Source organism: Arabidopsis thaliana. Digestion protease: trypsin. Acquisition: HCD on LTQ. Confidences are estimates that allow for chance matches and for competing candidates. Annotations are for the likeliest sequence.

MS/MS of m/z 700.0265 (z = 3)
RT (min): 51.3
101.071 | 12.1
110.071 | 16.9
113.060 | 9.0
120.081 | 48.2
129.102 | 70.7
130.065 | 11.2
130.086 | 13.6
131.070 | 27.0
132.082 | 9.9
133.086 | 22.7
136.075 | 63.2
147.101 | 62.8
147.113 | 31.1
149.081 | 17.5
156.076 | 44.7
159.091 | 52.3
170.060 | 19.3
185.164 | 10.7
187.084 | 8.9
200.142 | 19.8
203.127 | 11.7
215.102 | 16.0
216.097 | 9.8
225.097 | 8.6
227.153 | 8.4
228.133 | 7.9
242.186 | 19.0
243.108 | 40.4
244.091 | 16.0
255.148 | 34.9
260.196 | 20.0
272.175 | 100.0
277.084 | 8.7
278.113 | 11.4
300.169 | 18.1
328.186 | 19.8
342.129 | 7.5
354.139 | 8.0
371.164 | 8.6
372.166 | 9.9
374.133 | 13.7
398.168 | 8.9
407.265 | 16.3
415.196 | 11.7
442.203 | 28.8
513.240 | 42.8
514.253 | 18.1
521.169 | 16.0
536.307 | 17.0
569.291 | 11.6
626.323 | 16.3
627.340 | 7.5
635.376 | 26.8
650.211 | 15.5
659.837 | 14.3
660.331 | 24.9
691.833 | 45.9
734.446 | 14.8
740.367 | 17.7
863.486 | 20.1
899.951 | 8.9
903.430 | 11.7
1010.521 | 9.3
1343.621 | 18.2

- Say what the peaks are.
  156.076 → y1
243.108 → y2
371.164 → y3
442.203 → y4
513.240 → y5
626.323 → y6
740.367 → y7
903.430 → y8
1343.621 → y12
899.951 → y16^2+
300.169 → b2
415.196 → b3
225.097 → y2-H2O
354.139 → y3-NH3
272.175 → a2
328.186 → int. IDV
342.129 → int. PDE
101.071 → Imm-Q
110.071 → Imm-H
136.075 → Imm-Y
159.091 → Imm-W

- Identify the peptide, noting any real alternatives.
  WIDVIKPDEVYNLAAQSH, probability 95%

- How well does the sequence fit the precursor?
  Calculation gives m/z 700.0250, hence an error of +2.2 ppm.

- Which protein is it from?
  GDP-mannose 4,6 dehydratase 2 (MUR1, P93031), residues 101 to 118; the same sequence is also encoded elsewhere (other genes: 3).

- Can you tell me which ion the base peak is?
  m/z 272.175, ion a2, the first 2 residues (WI), charge 1+, minus CO.

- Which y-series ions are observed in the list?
  y1, y2, y3, y4, y5, y6, y7, y8, y12 and y16.